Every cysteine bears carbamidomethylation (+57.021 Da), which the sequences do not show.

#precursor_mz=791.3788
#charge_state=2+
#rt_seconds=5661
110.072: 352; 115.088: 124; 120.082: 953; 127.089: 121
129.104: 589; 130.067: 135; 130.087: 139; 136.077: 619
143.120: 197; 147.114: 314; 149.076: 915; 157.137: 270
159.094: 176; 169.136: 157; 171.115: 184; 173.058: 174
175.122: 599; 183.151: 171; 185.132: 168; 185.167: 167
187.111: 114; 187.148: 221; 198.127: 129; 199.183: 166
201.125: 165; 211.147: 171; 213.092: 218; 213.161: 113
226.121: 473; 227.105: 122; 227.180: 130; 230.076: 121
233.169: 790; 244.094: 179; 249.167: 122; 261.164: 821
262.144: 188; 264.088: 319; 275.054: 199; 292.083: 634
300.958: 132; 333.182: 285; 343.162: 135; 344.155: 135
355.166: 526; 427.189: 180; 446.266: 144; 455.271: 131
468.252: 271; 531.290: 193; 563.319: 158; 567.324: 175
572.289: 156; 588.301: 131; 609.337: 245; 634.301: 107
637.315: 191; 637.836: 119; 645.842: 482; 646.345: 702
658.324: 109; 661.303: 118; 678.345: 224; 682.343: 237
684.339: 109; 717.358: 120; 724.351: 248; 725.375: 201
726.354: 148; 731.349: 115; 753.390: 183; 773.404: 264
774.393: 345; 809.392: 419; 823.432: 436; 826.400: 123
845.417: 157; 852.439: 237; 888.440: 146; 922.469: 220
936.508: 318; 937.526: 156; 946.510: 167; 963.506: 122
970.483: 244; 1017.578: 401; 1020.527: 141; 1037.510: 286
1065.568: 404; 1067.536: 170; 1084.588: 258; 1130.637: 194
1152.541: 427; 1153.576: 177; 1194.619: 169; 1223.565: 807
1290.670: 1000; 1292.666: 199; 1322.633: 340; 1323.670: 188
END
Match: MCPQEIVDYIADK (prob. 99%)
Elemental formula: C68H108N16O23S2
Precursor mass error: +13.6 ppm
Intensity explained: 31%
Bond coverage: 10 of 12
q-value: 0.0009
Protein match: Acyl carrier protein, mitochondrial (NDUFAB1, O14561)
Location: 139-151
Taxon: Homo sapiens
Measured neutral mass: 1580.743 Da
Identified fragments:
  129.104 y1-H2O
  130.087 y1-NH3
  136.077 imm Y
  147.114 y1
  262.144 y2
  264.088 a2
  292.083 b2
  333.182 y3
  355.166 PQE internal
  446.266 y4
  468.252 PQEI internal
  567.324 PQEIV internal
  588.301 y10-H2O++
  609.337 y5
  637.315 y11-NH3++
  645.842 y11++
  646.345 y11++ isotope
  724.351 y6
  823.432 y7
  936.508 y8
  1065.568 y9
  1290.670 y11

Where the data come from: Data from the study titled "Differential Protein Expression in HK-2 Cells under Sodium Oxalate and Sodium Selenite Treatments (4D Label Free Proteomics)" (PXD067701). Sample: Homo sapiens. Experimental condition: strain: HK-2; material: cells; treatment: sodium oxalate. The sample was digested using trypsin. Instrument and fragmentation method: Q Exactive, HCD.